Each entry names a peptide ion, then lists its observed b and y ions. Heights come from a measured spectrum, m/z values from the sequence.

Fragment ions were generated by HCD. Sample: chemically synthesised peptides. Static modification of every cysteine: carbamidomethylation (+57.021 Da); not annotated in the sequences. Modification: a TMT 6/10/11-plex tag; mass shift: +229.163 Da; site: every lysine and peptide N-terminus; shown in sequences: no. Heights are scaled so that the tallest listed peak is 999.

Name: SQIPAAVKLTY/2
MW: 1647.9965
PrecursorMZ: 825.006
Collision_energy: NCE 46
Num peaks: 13
317.20 460 b1
445.26 999 b2
558.34 350 b3
627.40 40 b8²⁺
655.40 40 b4
726.43 120 b5
753.47 80 y4
797.47 110 b6
852.54 40 y5
896.54 30 b7
923.58 20 y6
994.61 10 y7
1091.67 50 y8

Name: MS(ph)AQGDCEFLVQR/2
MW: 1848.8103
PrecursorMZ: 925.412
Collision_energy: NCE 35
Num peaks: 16
175.12 789 y1
303.18 250 y2
361.21 759 b1
402.25 220 y3
515.33 160 y4
528.21 60 b2
662.40 490 y5
727.30 100 b4
784.33 60 b5
791.44 60 y6
899.35 130 b6
951.47 999 y7
1066.50 70 y8
1123.52 310 y9
1188.43 110 b8
1322.62 320 y11

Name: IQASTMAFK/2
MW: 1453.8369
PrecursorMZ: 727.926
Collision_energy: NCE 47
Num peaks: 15
343.25 999 b1
376.28 440 y1
471.31 859 b2
523.34 270 y2
542.35 300 b3
594.38 170 y3
629.38 340 b4
725.42 90 y4
730.43 260 b5
826.47 40 y5
861.47 100 b6
913.50 40 y6
932.51 40 b7
984.54 20 y7
1112.60 20 y8

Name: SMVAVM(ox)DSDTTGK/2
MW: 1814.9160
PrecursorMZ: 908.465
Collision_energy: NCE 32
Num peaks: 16
317.20 444 b1
376.28 333 y1
433.30 444 y2
448.24 666 b2
534.34 333 y3
547.31 888 b3
618.35 999 b4
635.39 999 y4
717.42 666 b5
750.42 222 y5
837.45 888 y6
952.48 333 y7
979.48 222 b7
1099.51 111 y8
1181.54 111 b9
1269.62 111 y10

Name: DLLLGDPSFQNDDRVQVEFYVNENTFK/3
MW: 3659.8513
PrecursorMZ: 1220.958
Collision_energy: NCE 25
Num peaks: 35
345.20 69 b1
376.28 69 y1
458.28 69 b2
523.34 34 y2
571.37 103 b3
624.39 17 y3
684.45 121 b4
738.43 52 y4
741.47 34 b5
856.50 999 b6
867.48 17 y5
908.46 34 b14²⁺
957.99 17 b15²⁺
981.52 69 y6
1001.53 207 y14²⁺
1022.02 34 b16²⁺
1059.05 258 y15²⁺
1071.56 34 b17²⁺
1080.59 17 y7
1136.08 86 b18²⁺
1187.65 17 b9
1209.61 34 b19²⁺
1243.65 34 y8
1291.14 34 b20²⁺
1340.68 34 b21²⁺
1390.72 34 y9
1403.19 947 y21²⁺
1460.70 34 y22²⁺
1462.22 34 b23²⁺
1489.21 103 y23²⁺
1519.76 34 y10
1544.78 86 b12
1545.75 103 y24²⁺
1658.84 34 y26²⁺
1659.81 86 b13

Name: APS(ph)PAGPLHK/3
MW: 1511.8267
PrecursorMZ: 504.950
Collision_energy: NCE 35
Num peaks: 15
257.17 999 y2²⁺
301.21 340 b1
313.71 120 y3²⁺
362.24 400 y4²⁺
376.28 949 y1
390.75 639 y5²⁺
426.27 50 y6²⁺
474.80 400 y7²⁺
513.33 949 y2
565.26 100 b3
626.42 220 y3
723.47 100 y4
733.35 110 b5
780.49 150 y5
790.37 120 b6

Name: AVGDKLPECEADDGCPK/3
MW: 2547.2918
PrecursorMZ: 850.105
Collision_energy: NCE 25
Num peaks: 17
473.33 360 y2
521.84 330 b6²⁺
572.32 330 b4
634.88 230 b8²⁺
690.38 529 y4
714.90 100 b9²⁺
779.42 190 b10²⁺
805.41 300 y5
814.94 130 b11²⁺
872.45 529 b12²⁺
920.43 140 y6
929.97 999 b13²⁺
988.99 350 y13²⁺
1038.49 170 b15²⁺
1042.67 120 b6
1075.02 120 y15²⁺
1124.55 90 y16²⁺

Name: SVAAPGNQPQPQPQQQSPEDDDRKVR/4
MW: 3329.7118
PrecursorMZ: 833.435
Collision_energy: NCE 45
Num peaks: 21
175.12 110 y1
274.19 20 y2
317.20 190 b1
394.28 40 y4²⁺
416.27 350 b2
451.79 30 y5²⁺
487.31 879 b3
509.30 30 y6²⁺
558.34 999 b4
631.45 70 y3
655.40 20 b5
679.86 20 y9²⁺
712.42 110 b6
723.38 20 y10²⁺
787.55 70 y4
826.46 130 b7
902.57 20 y5
954.52 50 b8
964.00 40 y14²⁺
1017.60 10 y6
1076.55 20 y16²⁺

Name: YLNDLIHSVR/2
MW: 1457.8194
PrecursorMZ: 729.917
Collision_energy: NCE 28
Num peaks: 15
175.12 400 y1
361.22 67 y3
393.23 333 b1
498.28 133 y4
506.32 133 b2
549.81 133 b7²⁺
593.33 133 b8²⁺
620.36 67 b3
724.45 999 y6
735.39 999 b4
848.47 200 b5
953.52 133 y8
961.56 200 b6
1066.60 200 y9
1284.71 133 b9

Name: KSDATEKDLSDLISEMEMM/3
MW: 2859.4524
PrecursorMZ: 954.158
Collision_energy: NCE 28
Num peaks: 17
150.06 166 y1
281.10 610 y2
294.22 55 b1²⁺
395.25 500 b3²⁺
410.14 111 y3
541.18 111 y4
545.81 55 b6²⁺
757.26 111 y6
781.95 388 b8²⁺
838.50 111 b9²⁺
939.52 444 b11²⁺
996.07 388 b12²⁺
1052.61 999 b13²⁺
1096.12 277 b14²⁺
1160.65 666 b15²⁺
1226.17 500 b16²⁺
1290.69 888 b17²⁺

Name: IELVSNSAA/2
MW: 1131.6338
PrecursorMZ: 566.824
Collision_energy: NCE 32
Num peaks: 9
161.09 140 y2
248.12 40 y3
343.25 30 b1
472.30 140 b2
585.38 669 b3
684.45 999 b4
771.48 400 b5
885.52 200 b6
972.56 120 b7

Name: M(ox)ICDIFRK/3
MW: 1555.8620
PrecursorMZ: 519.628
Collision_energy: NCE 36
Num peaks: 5
376.28 154 y1
396.77 999 y4²⁺
490.29 38 b2
590.84 115 y7²⁺
765.35 115 b4

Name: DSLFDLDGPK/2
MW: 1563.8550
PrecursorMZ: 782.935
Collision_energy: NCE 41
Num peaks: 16
345.20 599 b1
376.28 350 y1
432.23 609 b2
473.33 280 y2
530.35 999 y3
545.31 360 b3
645.38 100 y4
692.38 130 b4
758.46 90 y5
807.41 559 b5
873.49 40 y6
920.49 40 b6
1020.56 30 y7
1035.52 190 b7
1092.54 30 b8
1220.67 20 y9

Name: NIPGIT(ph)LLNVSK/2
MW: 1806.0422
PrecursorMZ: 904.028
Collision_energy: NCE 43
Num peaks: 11
344.21 999 b1
376.28 140 y1
457.30 320 b2
463.31 180 y2
554.35 10 b3
562.38 60 y3
611.37 70 b4
676.42 100 y4
724.46 20 b5
789.50 60 y5
902.59 30 y6